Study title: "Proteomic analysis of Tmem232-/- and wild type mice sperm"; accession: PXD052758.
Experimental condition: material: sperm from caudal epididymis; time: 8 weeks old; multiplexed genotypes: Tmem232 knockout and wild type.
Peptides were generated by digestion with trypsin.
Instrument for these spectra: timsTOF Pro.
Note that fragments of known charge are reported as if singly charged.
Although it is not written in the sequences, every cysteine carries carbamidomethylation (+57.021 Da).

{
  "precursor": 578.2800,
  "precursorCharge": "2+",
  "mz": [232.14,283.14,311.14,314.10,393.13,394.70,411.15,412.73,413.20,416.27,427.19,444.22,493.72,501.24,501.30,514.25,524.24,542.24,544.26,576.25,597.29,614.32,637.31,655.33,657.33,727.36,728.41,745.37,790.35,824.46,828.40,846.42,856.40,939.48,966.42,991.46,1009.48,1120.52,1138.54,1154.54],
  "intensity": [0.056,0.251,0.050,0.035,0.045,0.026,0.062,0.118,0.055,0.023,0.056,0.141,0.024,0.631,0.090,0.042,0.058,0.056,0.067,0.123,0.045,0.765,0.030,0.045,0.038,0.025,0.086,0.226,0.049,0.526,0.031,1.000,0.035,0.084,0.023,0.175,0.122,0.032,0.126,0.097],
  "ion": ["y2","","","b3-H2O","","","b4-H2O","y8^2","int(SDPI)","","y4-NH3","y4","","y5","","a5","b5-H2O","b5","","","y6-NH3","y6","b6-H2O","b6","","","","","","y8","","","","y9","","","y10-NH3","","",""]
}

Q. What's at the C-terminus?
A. R = arginine.

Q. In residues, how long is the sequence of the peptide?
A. It has 11 residues.

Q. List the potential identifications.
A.
1. ESDPILGPDGR (very strong, 99%)

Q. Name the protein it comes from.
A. Serine peptidase inhibitor, Kazal type 5 (Spink5, Q148R4), residues 179 to 189.

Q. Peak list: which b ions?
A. b5 and b6.